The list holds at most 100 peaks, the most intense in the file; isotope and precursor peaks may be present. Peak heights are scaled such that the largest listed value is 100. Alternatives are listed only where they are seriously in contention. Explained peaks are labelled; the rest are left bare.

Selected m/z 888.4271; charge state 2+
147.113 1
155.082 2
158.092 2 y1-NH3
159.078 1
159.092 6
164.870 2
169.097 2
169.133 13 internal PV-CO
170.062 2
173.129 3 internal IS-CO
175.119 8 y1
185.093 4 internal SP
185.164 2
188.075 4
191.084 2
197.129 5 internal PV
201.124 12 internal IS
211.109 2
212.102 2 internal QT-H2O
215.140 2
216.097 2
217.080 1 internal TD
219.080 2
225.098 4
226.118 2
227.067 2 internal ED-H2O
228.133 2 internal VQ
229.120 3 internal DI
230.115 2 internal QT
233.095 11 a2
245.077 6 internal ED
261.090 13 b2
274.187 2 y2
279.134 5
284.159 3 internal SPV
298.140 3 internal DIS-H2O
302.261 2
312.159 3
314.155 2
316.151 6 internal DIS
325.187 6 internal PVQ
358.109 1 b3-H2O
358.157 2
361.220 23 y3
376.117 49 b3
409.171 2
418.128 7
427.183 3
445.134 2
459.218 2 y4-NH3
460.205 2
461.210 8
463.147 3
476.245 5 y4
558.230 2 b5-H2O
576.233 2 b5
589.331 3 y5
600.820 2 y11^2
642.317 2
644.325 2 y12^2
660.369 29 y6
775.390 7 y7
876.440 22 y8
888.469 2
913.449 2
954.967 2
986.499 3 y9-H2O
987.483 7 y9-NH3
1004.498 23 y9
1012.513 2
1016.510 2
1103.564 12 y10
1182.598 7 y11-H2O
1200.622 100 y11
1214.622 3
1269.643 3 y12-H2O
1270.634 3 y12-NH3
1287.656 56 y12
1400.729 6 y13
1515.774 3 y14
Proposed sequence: MEDISPVQTDALDSVR
Confidence in the match: 99%
Modifications: none
Elemental formula: C73H122N20O29S
Matched intensity: 84%
Cleavages seen: 14 of 15
Protein: MAX gene-associated protein (MGA, Q8IWI9)
Position in protein: 1426-1441
Precursor neutral mass: 1774.840 Da

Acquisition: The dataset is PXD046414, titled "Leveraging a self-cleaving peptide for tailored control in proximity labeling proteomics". The biological source of the sample is Homo sapiens. Conditions of this sample: material: cells; extract: streptavidin pull-down of biotinylated proteins. The peptides result from digestion with trypsin. The experiment used Q Exactive HF as its mass spectrometer. Fragment peaks have been charge-reduced to 1+ wherever their charge could be determined.